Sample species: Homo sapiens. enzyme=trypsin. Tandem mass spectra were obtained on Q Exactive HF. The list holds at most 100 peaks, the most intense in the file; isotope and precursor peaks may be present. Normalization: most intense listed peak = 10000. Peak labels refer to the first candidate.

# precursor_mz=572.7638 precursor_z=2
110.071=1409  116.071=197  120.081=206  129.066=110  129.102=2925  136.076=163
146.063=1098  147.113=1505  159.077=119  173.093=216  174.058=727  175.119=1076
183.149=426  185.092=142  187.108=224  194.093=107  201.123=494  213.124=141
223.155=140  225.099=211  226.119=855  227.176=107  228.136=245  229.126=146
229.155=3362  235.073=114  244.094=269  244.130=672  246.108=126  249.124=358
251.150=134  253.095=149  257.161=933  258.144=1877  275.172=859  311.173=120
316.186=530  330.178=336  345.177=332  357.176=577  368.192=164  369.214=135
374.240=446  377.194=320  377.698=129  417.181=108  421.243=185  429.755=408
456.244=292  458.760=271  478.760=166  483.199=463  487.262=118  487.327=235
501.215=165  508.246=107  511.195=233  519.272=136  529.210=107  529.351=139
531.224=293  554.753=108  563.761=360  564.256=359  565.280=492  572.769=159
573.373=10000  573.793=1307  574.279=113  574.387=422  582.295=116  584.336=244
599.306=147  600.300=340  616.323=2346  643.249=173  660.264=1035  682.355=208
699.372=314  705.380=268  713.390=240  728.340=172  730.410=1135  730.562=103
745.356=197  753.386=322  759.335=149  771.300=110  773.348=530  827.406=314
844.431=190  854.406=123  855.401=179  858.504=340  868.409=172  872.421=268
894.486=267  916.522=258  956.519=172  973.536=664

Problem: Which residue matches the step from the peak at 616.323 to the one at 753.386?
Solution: Gap of 137.063 observed, consistent with residue mass 137.059 for histidine (H).

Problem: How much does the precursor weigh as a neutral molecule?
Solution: 1143.513 Da, found by subtracting 1.00728 from the m/z and multiplying the difference by 2.

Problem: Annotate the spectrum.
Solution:
110.071,Imm-H
120.081,Imm-F
175.119,y1
249.124,a2
377.194,y6++
377.698,y6++ 13C
508.246,y8++
511.195,b4-H2O
519.272,y4
529.210,b4
563.761,precursor-H2O++
599.306,y5-NH3
616.323,y5
753.386,y6
868.409,y7

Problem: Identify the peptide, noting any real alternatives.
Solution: EFDHPNVMR
ID confidence: very strong

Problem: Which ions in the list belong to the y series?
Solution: y1, y4, y5, y6, y7 and y8.